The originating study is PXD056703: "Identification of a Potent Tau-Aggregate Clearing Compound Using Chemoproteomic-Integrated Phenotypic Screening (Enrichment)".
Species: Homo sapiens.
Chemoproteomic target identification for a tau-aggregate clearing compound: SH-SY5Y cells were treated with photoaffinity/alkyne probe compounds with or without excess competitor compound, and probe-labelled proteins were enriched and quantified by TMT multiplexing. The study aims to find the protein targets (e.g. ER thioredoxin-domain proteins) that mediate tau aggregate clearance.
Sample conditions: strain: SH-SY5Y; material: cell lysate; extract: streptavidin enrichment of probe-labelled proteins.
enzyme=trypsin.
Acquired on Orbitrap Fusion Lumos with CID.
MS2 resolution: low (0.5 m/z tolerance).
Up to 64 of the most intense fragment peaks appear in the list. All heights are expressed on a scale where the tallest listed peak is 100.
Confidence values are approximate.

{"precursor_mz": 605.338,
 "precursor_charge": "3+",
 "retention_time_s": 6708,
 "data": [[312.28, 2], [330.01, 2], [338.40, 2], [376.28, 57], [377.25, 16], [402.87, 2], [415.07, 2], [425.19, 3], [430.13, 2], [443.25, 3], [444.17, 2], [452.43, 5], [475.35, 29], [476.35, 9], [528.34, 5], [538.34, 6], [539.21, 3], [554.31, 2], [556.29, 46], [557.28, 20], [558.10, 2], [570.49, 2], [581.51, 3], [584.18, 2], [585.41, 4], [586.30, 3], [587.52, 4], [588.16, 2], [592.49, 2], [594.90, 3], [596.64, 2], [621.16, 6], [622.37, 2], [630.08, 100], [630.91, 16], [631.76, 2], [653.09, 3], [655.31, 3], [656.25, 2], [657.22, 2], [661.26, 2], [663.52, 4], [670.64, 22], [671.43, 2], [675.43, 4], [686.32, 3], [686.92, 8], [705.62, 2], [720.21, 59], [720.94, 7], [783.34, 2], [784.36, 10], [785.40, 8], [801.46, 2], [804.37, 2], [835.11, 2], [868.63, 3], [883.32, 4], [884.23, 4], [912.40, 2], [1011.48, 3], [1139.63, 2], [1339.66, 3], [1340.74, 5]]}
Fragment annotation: 376.28 -> y1 | 475.35 -> y2 | 675.43 -> y4 | 338.40 -> y4++ | 402.87 -> y5++ | 452.43 -> y6++ | 581.51 -> y8++ | 630.08 -> y9++ | 686.32 -> y10++ | 443.25 -> b4 | 556.29 -> b5 | 1139.63 -> b10 | 570.49 -> b10++ | 1339.66 -> b12 | 670.64 -> b12++ | 720.21 -> b13++ | 425.19 -> b4-H2O | 538.34 -> b5-H2O | 377.25 -> y1 M+1 | 476.35 -> y2 M+1 | 557.28 -> b5 M+1
Candidate: LSELLPEEVEAEVK[TMT6plex] (99%)
Modifications: a TMT 6/10/11-plex tag on K14; Calculated monoisotopic mass: 1812.9924 Da; Share of listed intensity explained: 73%; Bond coverage: 8 of 13; Observed mass: 1812.992 Da; Residues the ladder does not order: L1-L4, A11-E12